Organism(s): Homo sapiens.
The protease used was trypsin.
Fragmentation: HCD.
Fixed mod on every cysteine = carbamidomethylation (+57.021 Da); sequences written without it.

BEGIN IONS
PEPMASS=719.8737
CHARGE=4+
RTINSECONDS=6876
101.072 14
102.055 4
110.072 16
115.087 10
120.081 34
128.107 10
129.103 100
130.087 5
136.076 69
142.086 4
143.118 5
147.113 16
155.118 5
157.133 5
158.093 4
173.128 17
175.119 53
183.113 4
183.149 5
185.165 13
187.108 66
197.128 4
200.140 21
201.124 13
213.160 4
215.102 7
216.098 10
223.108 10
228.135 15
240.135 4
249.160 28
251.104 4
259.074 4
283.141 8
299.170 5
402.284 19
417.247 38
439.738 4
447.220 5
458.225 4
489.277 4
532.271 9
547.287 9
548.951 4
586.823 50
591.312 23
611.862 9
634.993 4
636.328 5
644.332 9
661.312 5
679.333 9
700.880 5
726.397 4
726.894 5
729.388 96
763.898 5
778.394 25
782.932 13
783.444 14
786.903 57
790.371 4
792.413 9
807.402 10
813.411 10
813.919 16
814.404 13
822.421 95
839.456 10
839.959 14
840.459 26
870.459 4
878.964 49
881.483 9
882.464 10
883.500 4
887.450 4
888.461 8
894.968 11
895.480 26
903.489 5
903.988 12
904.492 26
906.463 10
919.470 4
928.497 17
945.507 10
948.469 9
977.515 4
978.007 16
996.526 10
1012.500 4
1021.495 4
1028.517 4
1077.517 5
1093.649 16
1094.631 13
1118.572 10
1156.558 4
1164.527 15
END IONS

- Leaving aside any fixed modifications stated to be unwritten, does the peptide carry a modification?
  Yes. On the peptide: deamidation on N13.

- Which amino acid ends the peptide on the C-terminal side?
  It is arginine (R).

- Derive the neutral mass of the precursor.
  It comes to 2875.466 Da, via (m/z − 1.00728) × 4.

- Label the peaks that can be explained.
    175.119 y1 +R
  417.247 y3 +LE
  532.271 y4 +D
  661.312 y5 +E
  586.823 y9^2
  644.332 y10^2 +D
  700.880 y11^2 +L
  729.388 y12^2 +G
  786.903 y13^2 +N[Deamidated]
  822.421 y14^2 +A
  878.964 y15^2 +L
  928.497 y16^2 +V
  215.102 b2 +DV
  458.225 b4 +KD
  447.220 b8^2
  1021.495 b9 +Q
  158.093 y1-NH3
  778.394 y13-NH3^2
  813.411 y14-H2O^2
  870.459 y15-NH3^2
  187.108 a2
  185.165 internal-VL-CO
  200.140 internal-QV-CO
  213.160 internal-VL
  216.098 internal-SQ
  223.108 internal-YS-CO
  228.135 internal-QV
  251.104 internal-YS
  101.072 immonium Q
  102.055 immonium E
  136.076 immonium Y
  813.919 y14-H2O^2 M+1

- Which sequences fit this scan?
  DVKDGKYSQVLAN[Deamidated]GLDNKLREDLER
How sure: firm, 99%
Other contenders: none close